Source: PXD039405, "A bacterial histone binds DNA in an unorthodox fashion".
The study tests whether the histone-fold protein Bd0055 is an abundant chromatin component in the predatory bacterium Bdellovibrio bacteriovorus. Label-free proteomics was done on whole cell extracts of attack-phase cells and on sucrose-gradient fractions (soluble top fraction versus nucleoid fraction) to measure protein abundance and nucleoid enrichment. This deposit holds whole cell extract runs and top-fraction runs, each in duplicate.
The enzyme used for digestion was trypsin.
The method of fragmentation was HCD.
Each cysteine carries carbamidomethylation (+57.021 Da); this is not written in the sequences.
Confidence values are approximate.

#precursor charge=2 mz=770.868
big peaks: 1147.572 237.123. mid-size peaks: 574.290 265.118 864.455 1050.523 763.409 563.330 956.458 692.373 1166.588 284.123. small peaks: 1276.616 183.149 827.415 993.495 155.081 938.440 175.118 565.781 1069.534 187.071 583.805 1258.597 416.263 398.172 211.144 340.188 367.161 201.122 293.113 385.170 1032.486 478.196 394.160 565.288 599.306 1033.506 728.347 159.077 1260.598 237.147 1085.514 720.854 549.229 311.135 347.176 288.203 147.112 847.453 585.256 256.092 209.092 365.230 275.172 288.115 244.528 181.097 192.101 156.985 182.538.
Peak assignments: 175.118 (y_1+ +R); 288.203 (y_2+ +L); 416.263 (y_3+ +Q); 563.330 (y_4+ +F); 692.373 (y_5+ +E); 763.409 (y_6+ +A); 864.455 (y_7+ +T); 993.495 (y_8+ +E); 1050.523 (y_9+ +G); 1147.572 (y_10+ +P); 574.290 (y_10++); 1276.616 (y_11+ +E); 265.118 (b_2+ +TY); 394.160 (b_3+ +E); 565.288 (y_10-H2O++); 565.781 (y_10-NH3++); 1258.597 (y_11-H2O+); 237.123 (a_2+); 155.081 (internal-PG); 159.077 (internal-GE-CO); 187.071 (internal-GE); 284.123 (internal-EPG); 293.113 (internal-YE); 385.170 (internal-PGET)
Proposed sequence: TYEPGETAEFQLR
Estimated probability: 99%
Chemical formula: C68H101N17O24
Bonds covered: 11 of 12
Measured neutral mass: 1539.721 Da
Residues the ladder does not order: T1-Y2
Further peaks fit a co-eluting peptide: MSKVEADLNGTPIEVETTSYK, charge 3, m/z 771.38; its peaks: 147.112 (y_1+); 347.176 (b_3+); 599.306 (y_5+); 728.347 (y_6+); 827.415 (y_7+); 956.458 (y_8+); 1069.534 (y_9+); 1166.588 (y_10+)